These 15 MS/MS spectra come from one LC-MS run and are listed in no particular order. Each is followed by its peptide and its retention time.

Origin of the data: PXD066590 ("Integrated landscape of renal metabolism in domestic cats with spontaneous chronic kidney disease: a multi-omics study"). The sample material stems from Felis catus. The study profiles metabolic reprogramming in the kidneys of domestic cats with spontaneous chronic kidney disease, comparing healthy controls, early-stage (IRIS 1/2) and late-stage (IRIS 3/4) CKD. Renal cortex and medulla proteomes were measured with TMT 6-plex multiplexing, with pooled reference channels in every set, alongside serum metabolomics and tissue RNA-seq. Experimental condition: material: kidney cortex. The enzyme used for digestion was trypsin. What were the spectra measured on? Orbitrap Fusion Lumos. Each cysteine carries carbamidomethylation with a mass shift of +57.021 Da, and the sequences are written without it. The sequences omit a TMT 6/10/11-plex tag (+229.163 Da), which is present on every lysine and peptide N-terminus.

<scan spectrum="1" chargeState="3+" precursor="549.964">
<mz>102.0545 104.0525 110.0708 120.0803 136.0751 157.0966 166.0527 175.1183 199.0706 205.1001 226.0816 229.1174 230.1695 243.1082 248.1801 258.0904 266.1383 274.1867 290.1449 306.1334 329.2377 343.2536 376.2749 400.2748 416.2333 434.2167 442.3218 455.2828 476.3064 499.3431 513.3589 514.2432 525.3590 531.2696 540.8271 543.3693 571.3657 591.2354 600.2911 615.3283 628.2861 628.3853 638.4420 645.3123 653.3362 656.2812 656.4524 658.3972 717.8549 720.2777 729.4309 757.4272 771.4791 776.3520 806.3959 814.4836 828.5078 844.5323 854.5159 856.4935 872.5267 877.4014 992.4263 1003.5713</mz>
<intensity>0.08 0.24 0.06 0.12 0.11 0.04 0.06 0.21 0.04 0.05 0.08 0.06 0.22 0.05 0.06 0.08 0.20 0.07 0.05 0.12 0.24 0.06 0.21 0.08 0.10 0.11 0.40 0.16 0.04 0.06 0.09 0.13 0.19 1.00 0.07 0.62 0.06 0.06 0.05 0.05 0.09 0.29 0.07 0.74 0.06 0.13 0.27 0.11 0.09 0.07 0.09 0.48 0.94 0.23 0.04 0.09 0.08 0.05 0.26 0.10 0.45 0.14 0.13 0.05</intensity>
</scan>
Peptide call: VLTLDTMNPCVR [almost certain]
Peaks accounted for:
  531.2696 y4
  771.4791 b5
  645.3123 y5
  543.3693 b3
  872.5267 b6
  442.3218 b2
  656.4524 b4
  854.5159 b6-H2O
  104.0525 imm M
  329.2377 b1
  776.3520 y6
  230.1695 tag ion
  175.1183 y1
  266.1383 y4++
  525.3590 b3-H2O
  877.4014 y7
  514.2432 y4-NH3
  992.4263 y8
  434.2167 y3
  628.2861 y5-NH3
  258.0904 internal-PC
  274.1867 y2
  638.4420 b4-H2O
  229.1174 internal-LD
  844.5323 a6
  1003.5713 b7
Probably co-isolated: ILDSVGIEADDDR [z=3] - y2 290.1449, b3 571.3657, y5 591.2354, b4 658.3972, y6 720.2777, b6 814.4836
Eluted at 116.6 min

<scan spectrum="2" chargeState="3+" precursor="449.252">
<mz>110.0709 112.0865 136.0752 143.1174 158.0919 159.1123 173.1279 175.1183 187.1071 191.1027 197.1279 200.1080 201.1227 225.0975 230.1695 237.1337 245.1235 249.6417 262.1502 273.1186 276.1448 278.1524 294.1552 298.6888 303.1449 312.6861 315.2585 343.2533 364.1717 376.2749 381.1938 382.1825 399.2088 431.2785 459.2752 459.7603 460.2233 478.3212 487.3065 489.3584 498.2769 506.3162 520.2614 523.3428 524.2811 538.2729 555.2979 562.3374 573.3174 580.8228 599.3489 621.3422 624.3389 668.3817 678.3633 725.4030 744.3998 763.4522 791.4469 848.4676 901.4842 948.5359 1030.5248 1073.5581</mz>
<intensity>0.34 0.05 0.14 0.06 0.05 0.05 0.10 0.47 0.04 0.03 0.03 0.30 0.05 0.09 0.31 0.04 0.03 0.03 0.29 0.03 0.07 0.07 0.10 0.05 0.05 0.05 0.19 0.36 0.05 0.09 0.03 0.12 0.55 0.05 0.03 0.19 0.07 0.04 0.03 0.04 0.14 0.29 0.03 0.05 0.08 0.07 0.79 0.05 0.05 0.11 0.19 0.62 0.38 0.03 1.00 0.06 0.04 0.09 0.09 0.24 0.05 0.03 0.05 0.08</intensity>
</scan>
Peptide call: IYDGLGVHSR [almost certain]
Peaks accounted for:
  678.3633 b4
  555.2979 y5
  621.3422 b3
  399.2088 y3
  175.1183 y1
  343.2533 b1
  110.0709 imm H
  230.1695 tag ion
  200.1080 y3++
  262.1502 y2
  506.3162 b2
  848.4676 b6
  315.2585 a1
  136.0752 imm Y
  498.2769 y4
  382.1825 y3-NH3
  294.1552 internal-GVH
  791.4469 b5
  225.0975 internal-HS
  763.4522 a5
  278.1524 y5++
  538.2729 y5-NH3
  725.4030 y7
  158.0919 y1-NH3
  112.0865 imm R-NH3
  237.1337 internal-VH
  478.3212 a2
  668.3817 y6
  381.1938 y3-H2O
  191.1027 y3-H2O++
  245.1235 y2-NH3
  249.6417 y4++
Eluted at 38.6 min

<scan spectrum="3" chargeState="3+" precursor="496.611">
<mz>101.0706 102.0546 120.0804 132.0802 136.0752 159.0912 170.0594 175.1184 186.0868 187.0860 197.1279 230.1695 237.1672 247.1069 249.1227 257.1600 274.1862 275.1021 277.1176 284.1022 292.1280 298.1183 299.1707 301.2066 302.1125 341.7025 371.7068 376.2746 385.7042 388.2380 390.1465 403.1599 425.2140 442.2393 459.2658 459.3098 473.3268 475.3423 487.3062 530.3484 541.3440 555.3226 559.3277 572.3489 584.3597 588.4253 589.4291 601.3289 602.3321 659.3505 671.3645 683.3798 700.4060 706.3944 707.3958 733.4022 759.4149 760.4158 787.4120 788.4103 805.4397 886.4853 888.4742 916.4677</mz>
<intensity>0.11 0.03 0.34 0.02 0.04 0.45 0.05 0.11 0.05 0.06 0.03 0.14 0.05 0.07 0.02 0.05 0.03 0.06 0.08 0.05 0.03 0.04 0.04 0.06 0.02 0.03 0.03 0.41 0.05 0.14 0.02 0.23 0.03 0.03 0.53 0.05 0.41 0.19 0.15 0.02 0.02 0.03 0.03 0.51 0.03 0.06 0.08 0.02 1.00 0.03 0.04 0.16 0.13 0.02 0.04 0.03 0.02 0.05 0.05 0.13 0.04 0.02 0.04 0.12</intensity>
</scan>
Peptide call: ASVDWQIGQVR [almost certain]
Peaks accounted for:
  602.3321 b4
  459.2658 y4
  572.3489 y5
  159.0912 imm W
  683.3798 y6-NH3
  487.3062 b3
  230.1695 tag ion
  388.2380 b2
  788.4103 b5
  700.4060 y6
  916.4677 b6
  101.0706 imm Q
  175.1184 y1
  301.2066 b1
  760.4158 a5
  459.3098 a3
  186.0868 internal-GQ
  257.1600 y2-NH3
  888.4742 a6
  299.1707 internal-QIG
  442.2393 y4-NH3
  555.3226 y5-NH3
  274.1862 y2
  302.1125 internal-DW
  886.4853 y7
Eluted at 91.0 min

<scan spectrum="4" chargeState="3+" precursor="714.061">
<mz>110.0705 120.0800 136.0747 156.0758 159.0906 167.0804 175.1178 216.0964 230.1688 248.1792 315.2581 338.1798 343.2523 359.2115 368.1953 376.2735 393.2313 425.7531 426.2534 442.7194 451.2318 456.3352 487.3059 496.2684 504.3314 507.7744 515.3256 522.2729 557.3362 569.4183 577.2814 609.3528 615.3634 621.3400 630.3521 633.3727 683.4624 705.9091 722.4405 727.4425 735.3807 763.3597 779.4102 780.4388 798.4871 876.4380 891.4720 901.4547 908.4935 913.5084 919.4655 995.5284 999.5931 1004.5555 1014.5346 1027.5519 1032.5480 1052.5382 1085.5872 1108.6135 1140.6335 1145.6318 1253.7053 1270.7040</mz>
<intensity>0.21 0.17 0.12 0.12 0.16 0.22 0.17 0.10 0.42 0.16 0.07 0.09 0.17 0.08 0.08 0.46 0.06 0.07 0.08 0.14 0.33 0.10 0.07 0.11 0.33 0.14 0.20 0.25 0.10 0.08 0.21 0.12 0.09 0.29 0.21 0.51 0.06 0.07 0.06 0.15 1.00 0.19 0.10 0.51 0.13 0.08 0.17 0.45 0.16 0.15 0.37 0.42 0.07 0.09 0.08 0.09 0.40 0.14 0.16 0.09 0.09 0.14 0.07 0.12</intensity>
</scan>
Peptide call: YEVNPSLISQFEQK [almost certain]
Peaks accounted for:
  735.3807 b4
  633.3727 y3
  780.4388 y4
  376.2735 y1
  901.4547 b6-H2O
  230.1688 tag ion
  995.5284 y6
  1032.5480 b7
  919.4655 b6
  504.3314 y2
  621.3400 b3
  522.2729 b2
  120.0800 imm F
  891.4720 y5-NH3
  908.4935 y5
  1145.6318 b8
  136.0747 imm Y
  216.0964 internal-SQ
  615.3634 y3-H2O
  1004.5555 a7
  1108.6135 y7
  1014.5346 b7-H2O
  487.3059 y2-NH3
  393.2313 b1
Eluted at 137.4 min

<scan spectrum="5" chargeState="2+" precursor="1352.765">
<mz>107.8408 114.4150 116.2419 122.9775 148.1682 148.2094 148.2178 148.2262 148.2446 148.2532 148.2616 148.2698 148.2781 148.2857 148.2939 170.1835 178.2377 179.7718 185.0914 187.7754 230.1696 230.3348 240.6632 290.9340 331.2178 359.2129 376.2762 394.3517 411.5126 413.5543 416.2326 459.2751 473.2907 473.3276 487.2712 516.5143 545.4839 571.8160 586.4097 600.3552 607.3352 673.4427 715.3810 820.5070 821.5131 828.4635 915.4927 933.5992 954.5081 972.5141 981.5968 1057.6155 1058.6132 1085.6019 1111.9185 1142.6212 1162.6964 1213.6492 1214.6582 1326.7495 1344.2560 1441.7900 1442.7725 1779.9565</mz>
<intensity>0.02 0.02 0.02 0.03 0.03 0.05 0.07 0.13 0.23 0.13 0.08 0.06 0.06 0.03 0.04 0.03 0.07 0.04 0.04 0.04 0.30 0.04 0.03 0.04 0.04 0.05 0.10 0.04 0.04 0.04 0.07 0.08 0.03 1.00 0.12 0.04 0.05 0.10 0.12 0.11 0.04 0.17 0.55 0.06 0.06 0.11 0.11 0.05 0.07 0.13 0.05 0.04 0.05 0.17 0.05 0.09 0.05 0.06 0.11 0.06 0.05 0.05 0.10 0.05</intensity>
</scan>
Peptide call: EGALDLSGLGAIDTTQLFSLPK [almost certain]
Peaks accounted for:
  473.3276 y2
  715.3810 b5
  230.1696 tag ion
  673.4427 y4
  1085.6019 b9
  972.5141 b8
  487.2712 b3
  586.4097 y3
  915.4927 b7
  600.3552 b4
  828.4635 b6
  376.2762 y1
  1142.6212 b10
  459.2751 a3
  416.2326 b2
  954.5081 b8-H2O
  821.5131 y5 iso1
  820.5070 y5
  1326.7495 b12
  1213.6492 b11
  359.2129 b1
  1344.2560 prec-NH3++
  933.5992 y6
  1162.6964 y8
  1441.7900 b13
  331.2178 a1
Eluted at 160.9 min

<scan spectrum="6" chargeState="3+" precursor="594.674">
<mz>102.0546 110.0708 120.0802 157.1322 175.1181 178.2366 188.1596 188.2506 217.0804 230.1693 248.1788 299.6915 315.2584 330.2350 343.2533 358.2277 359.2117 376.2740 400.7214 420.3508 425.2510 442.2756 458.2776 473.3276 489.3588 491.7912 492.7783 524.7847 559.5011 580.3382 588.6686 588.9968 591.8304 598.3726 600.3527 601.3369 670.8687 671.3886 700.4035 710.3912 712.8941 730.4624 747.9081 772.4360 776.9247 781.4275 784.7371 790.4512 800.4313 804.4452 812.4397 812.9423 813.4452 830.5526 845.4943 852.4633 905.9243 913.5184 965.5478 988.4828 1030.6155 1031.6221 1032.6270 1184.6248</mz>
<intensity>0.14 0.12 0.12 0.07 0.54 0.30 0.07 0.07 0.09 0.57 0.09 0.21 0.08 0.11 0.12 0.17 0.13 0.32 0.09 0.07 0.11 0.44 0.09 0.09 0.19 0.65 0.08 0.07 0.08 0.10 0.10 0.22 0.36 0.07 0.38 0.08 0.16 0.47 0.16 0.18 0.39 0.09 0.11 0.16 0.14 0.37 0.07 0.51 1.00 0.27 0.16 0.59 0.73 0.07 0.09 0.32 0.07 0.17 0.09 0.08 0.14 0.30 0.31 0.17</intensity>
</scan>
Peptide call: QLEAELAAERPGLR [almost certain]
Peaks accounted for:
  800.4313 b5
  491.7912 y9++
  230.1693 tag ion
  175.1181 y1
  671.3886 b4
  442.2756 y4
  712.8941 y13++
  600.3527 b3
  781.4275 y7-NH3
  591.8304 y11++
  852.4633 y8-NH3
  804.4452 b13++
  588.9968 prec-NH3+++
  299.6915 y5++
  710.3912 y6-NH3
  358.2277 b1
  913.5184 b6
  1184.6248 b9
  670.8687 b10++
  772.4360 a5
  102.0546 imm E
  330.2350 a1
  747.9081 b12++
  425.2510 y4-NH3
  588.6686 prec-H2O+++
  965.5478 y9-NH3
  598.3726 y5
Eluted at 67.4 min

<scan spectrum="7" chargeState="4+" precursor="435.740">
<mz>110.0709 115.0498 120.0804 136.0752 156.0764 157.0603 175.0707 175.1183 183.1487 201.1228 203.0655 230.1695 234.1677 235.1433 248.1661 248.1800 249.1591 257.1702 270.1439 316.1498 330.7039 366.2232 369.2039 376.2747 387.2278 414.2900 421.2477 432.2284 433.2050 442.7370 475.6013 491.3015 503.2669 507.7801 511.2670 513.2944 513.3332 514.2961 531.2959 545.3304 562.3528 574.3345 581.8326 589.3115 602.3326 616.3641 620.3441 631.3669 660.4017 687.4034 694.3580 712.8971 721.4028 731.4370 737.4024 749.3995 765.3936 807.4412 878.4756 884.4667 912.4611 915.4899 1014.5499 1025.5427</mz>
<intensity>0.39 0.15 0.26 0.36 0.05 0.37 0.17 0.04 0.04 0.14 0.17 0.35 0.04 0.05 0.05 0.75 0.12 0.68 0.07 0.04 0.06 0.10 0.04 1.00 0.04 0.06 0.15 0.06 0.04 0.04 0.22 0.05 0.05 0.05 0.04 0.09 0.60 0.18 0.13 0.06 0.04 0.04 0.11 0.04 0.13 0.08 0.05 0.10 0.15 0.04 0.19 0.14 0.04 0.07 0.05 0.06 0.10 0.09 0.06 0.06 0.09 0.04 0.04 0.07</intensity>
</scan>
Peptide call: SDLYVSDAFHK [almost certain]
Peaks accounted for:
  376.2747 y1
  257.1702 y2++
  513.3332 y2
  110.0709 imm H
  136.0752 imm Y
  230.1695 tag ion
  120.0804 imm F
  203.0655 internal-SD
  175.0707 internal-SD-CO
  660.4017 y3
  366.2232 y4++
  807.4412 b5
  731.4370 y4
  330.7039 y3++
  432.2284 b2
  507.7801 y7-H2O++
  589.3115 y8-H2O++
  1014.5499 y7-H2O
  915.4899 y6-H2O
Eluted at 49.8 min

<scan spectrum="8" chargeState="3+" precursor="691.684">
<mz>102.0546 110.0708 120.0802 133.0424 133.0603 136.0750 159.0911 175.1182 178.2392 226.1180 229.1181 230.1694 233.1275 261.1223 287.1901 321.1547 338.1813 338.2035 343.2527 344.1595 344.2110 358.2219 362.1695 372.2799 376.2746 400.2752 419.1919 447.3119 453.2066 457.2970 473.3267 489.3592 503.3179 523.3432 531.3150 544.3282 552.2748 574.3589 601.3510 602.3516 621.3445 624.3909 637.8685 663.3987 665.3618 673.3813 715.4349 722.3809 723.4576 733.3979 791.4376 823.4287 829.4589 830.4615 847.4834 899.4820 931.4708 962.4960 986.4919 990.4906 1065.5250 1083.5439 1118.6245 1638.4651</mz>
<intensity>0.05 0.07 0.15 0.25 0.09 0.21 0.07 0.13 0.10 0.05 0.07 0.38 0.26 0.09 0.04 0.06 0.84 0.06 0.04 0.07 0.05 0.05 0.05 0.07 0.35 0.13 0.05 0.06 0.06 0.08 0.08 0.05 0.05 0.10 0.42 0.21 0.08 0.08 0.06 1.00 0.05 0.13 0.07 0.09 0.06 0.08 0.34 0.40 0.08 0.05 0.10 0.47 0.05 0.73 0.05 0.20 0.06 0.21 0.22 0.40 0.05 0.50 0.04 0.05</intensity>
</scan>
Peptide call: GLMAIDCPYTGIVDYR [almost certain]
Peaks accounted for:
  602.3516 b4
  338.1813 y2
  830.4615 b6
  1083.5439 y9
  823.4287 y7
  531.3150 b3
  722.3809 y6
  990.4906 b7
  230.1694 tag ion
  715.4349 b5
  233.1275 internal-PY-CO
  133.0424 imm C(cam)
  986.4919 y8
  136.0750 imm Y
  962.4960 a7
  175.1182 y1
  400.2752 b2
  261.1223 internal-PY
  574.3589 a4
  552.2748 y4
  229.1181 internal-ID
  344.1595 internal-PYT-H2O
  372.2799 a2
  453.2066 y3
  665.3618 y5
  321.1547 y2-NH3
  419.1919 internal-PYTG
  503.3179 a3
  362.1695 internal-PYT
  1065.5250 y9-H2O
  287.1901 b1
Eluted at 140.4 min

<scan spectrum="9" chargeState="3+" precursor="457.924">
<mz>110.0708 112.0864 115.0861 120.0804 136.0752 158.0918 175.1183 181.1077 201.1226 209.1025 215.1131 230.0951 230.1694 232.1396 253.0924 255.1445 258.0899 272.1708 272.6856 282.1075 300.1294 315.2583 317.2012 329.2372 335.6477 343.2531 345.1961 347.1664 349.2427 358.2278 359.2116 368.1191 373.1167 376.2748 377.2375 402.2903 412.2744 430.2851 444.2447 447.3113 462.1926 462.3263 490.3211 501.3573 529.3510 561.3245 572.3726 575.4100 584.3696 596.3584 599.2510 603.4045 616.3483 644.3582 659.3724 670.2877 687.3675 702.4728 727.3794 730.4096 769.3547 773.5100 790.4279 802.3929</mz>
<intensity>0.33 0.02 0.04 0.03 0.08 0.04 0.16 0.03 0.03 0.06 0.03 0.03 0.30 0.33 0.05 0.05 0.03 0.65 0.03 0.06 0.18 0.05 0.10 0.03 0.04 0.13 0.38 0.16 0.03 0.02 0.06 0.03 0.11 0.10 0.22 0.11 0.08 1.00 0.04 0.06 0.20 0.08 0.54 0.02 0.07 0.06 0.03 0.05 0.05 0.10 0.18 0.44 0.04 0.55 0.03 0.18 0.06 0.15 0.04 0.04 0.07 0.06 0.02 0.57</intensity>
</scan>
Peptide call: FLIVAHDDGR [almost certain]
Peaks accounted for:
  490.3211 b2
  603.4045 b3
  232.1396 y2
  110.0708 imm H
  230.1694 tag ion
  377.2375 b1
  462.1926 y4
  300.1294 y5++
  670.2877 y6
  599.2510 y5
  347.1664 y3
  175.1183 y1
  702.4728 b4
  462.3263 a2
  769.3547 y7
  773.5100 b5
  575.4100 a3
  158.0918 y1-NH3
  335.6477 y6++
  120.0804 imm F
  349.2427 a1
  215.1131 y2-NH3
  368.1191 internal-HDD
  112.0864 imm R-NH3
Eluted at 62.2 min

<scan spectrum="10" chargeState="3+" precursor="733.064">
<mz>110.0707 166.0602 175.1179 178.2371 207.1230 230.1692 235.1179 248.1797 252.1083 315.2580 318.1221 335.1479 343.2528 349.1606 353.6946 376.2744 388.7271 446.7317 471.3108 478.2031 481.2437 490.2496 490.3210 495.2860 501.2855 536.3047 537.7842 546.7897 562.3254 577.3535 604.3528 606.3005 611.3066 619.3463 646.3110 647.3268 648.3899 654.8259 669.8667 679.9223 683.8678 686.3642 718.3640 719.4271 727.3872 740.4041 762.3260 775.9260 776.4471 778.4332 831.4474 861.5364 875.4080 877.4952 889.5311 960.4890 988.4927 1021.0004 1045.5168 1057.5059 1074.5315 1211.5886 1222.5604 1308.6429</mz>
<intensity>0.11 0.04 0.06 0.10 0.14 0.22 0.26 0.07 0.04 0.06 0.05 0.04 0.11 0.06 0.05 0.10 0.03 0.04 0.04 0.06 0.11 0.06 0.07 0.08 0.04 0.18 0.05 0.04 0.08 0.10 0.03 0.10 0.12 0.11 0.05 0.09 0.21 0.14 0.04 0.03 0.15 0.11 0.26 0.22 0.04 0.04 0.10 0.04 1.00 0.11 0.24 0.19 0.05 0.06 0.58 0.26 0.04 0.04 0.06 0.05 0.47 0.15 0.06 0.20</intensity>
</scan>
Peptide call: HQPNWSLEVVELCK [almost certain]
Peaks accounted for:
  831.4474 b12++
  230.1692 tag ion
  536.3047 y2
  611.3066 b8++
  481.2437 b6-H2O++
  778.4332 y4
  110.0707 imm H
  376.2744 y1
  495.2860 b2
  877.4952 y5
  490.2496 b6++
  537.7842 b7-H2O++
  353.6946 b4++
  727.3872 prec-NH3+++
  446.7317 b5++
  546.7897 b7++
Probably co-isolated: EQCDLLGPGM[Oxidation]ADMCK [z=3] - b4 762.3260, b5 875.4080, b6 988.4927, b7 1045.5168
Eluted at 115.4 min

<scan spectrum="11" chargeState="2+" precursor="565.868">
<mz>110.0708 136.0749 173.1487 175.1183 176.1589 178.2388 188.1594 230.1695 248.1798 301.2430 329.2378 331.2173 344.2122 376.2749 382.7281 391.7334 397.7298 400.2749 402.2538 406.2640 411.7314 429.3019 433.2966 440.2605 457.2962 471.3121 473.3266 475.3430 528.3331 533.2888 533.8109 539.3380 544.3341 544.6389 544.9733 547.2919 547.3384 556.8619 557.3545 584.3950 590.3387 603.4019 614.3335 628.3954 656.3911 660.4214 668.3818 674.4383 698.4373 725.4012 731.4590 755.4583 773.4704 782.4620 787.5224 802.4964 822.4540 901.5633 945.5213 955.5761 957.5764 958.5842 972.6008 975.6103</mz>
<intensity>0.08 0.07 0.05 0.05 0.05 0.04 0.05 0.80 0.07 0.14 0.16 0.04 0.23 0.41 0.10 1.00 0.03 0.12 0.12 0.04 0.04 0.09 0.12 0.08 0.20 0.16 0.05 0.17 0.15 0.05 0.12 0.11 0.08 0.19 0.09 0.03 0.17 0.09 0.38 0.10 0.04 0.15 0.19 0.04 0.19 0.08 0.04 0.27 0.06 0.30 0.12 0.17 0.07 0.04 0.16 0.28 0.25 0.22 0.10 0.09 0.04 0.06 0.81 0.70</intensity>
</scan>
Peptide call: VAAINGK [almost certain]
Peaks accounted for:
  230.1695 tag ion
  376.2749 y1
  557.3545 prec-NH3++
  802.4964 y6
  547.3384 y3
  755.4583 b6
  329.2378 b1
  471.3121 b3
  301.2430 a1
  400.2749 b2
  433.2966 y2
  731.4590 y5
  584.3950 b4
  556.8619 prec-H2O++
  660.4214 y4
  698.4373 b5
Eluted at 35.4 min

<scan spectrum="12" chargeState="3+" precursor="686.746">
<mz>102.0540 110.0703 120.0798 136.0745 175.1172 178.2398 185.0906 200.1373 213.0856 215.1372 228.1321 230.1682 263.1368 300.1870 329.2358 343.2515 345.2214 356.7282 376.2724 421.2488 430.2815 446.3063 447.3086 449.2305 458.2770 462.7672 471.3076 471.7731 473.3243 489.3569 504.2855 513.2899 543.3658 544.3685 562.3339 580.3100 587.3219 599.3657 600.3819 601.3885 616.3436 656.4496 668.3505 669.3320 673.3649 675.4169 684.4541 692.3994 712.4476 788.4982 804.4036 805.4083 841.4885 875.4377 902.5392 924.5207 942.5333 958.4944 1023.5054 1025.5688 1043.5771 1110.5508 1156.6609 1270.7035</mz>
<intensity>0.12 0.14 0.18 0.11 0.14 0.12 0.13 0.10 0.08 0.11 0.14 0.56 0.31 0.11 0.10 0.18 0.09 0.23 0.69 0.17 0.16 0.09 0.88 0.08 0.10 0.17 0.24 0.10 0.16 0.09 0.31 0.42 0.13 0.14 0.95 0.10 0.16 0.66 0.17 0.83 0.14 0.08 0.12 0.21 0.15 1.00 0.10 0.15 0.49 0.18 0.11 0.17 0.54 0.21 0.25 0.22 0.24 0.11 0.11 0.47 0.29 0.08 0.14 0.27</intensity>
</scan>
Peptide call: IQQIETTLNILDAK [almost certain]
Peaks accounted for:
  675.4169 y4
  562.3339 y3
  447.3086 y2
  376.2724 y1
  599.3657 b3
  230.1682 tag ion
  841.4885 b5
  712.4476 b4
  1025.5688 b7-H2O
  1043.5771 b7
  1270.7035 b9
  902.5392 y6
  942.5333 b6
  471.3076 b2
  924.5207 b6-H2O
  343.2515 b1
  788.4982 y5
  430.2815 y2-NH3
  1156.6609 b8
  228.1321 internal-LN
  102.0540 imm E
  215.1372 internal-TL
  200.1373 internal-LN-CO
  684.4541 a4
Eluted at 151.0 min

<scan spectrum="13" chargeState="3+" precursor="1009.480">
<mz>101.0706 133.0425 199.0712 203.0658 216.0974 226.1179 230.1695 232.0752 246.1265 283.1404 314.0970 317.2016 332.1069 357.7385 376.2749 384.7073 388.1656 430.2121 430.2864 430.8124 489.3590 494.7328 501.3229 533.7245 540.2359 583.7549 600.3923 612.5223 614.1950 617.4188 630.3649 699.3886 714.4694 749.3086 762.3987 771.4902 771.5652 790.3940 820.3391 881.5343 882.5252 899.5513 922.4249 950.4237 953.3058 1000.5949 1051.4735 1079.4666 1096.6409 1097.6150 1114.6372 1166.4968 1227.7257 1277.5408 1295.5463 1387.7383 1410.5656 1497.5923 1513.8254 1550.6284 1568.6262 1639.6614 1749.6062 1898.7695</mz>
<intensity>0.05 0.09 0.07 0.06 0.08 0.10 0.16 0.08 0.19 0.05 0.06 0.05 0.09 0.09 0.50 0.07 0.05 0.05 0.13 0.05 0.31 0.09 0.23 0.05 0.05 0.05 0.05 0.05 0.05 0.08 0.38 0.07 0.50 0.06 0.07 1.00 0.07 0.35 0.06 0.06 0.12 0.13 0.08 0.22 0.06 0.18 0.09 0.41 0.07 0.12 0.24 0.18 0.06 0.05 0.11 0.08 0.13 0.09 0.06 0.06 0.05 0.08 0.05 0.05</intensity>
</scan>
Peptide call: SLAECCESEDSAACINTQGPQLK [almost certain]
Peaks accounted for:
  771.4902 y5
  714.4694 y4
  376.2749 y1
  1079.4666 b7
  630.3649 b4
  790.3940 b5
  489.3590 y2
  1114.6372 y8
  501.3229 b3
  950.4237 b6
  1166.4968 b8
  1000.5949 y7
  230.1695 tag ion
  899.5513 y6
  1410.5656 b10
  430.2864 b2
  882.5252 y6-NH3
  1097.6150 y8-NH3
  1295.5463 b9
  226.1179 internal-PQ
  133.0425 imm C(cam)
  332.1069 internal-SED
  1051.4735 a7
  357.7385 y4++
  1497.5923 b11
  617.4188 y3
  1639.6614 b13
  232.0752 internal-AC
  216.0974 internal-NT
  922.4249 a6
  762.3987 a5
  314.0970 internal-SED-H2O
  1227.7257 y9
  1550.6284 b12-H2O
  203.0658 internal-DS
  317.2016 b1
  1568.6262 b12
  101.0706 imm Q
  283.1404 internal-QGP
  600.3923 y3-NH3
  1277.5408 b9-H2O
  388.1656 internal-CIN
Eluted at 96.9 min

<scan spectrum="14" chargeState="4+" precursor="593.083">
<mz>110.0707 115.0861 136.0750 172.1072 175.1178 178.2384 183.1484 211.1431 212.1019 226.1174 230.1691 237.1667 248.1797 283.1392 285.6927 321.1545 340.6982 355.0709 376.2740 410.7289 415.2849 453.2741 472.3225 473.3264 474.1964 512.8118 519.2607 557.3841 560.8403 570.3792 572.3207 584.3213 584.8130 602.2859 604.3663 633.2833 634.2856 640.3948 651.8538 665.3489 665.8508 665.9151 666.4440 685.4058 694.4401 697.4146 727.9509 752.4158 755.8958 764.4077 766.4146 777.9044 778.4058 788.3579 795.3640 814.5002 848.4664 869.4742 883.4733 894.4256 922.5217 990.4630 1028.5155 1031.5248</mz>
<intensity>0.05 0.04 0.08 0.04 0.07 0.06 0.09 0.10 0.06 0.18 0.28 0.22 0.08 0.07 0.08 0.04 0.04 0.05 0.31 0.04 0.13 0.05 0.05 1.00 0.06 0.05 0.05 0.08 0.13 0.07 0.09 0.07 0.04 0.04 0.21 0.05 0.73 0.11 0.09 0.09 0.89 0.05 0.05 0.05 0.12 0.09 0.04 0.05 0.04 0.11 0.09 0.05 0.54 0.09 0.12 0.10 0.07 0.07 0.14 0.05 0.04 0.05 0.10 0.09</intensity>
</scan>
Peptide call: DSSDPGQGKPQPLMPK [almost certain]
Peaks accounted for:
  473.3264 y2
  665.8508 b9++
  634.2856 b4
  778.4058 b11++
  376.2740 y1
  230.1691 tag ion
  237.1667 y2++
  604.3663 y3
  226.1174 internal-PQ
  883.4733 b13++
  415.2849 internal-GK
  640.3948 internal-QGKP
  211.1431 internal-PL
  814.5002 y5
  788.3579 b6
  697.4146 internal-PGQGK
  183.1484 internal-PL-CO
  283.1392 internal-PGQ
  519.2607 b3
Eluted at 54.2 min

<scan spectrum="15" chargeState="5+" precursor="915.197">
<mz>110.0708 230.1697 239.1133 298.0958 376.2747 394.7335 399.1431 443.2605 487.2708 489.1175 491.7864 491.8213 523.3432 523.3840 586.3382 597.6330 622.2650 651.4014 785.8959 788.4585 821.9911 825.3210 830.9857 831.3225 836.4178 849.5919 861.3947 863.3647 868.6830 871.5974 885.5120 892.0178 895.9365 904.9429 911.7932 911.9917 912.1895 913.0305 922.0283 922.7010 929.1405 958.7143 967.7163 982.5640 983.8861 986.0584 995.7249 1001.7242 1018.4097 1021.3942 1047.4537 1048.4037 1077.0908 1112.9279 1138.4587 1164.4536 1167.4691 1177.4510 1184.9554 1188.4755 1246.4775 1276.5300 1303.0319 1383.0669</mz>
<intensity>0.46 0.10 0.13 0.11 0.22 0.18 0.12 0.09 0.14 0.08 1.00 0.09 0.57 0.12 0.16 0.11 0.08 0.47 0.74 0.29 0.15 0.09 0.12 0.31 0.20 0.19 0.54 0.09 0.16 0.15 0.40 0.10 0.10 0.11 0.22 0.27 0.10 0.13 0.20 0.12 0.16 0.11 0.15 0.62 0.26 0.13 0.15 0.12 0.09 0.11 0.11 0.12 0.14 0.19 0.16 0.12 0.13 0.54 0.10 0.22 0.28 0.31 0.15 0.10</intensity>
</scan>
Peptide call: QEVCDGENDCRDGSDEEEHLCHTPETTCPPHQFK [almost certain]
Peaks accounted for:
  491.7864 y6++
  785.8959 y11++
  982.5640 y6
  523.3432 y2
  1177.4510 b18++
  861.3947 b5
  651.4014 y3
  110.0708 imm H
  885.5120 y5
  1276.5300 b9
  831.3225 b19+++ iso1
  788.4585 y4
  911.9917 prec-NH3^5 iso1
  983.8861 b15++
  911.7932 prec-NH3^5
  376.2747 y1
  922.0283 b21+++
  836.4178 y12++
  1112.9279 b17++
  394.7335 y4++
  586.3382 b3
  868.6830 b20+++
  967.7163 b22+++
  487.2708 b2
  239.1133 internal-HT
  830.9857 b19+++
  399.1431 internal-CHT
  1048.4037 b16++
  904.9429 y13++
  298.0958 internal-CH
  1047.4537 b7
  895.9365 y13-H2O++
  912.1895 prec-NH3^5 iso2
  230.1697 tag ion
  443.2605 y5++
Eluted at 33.6 min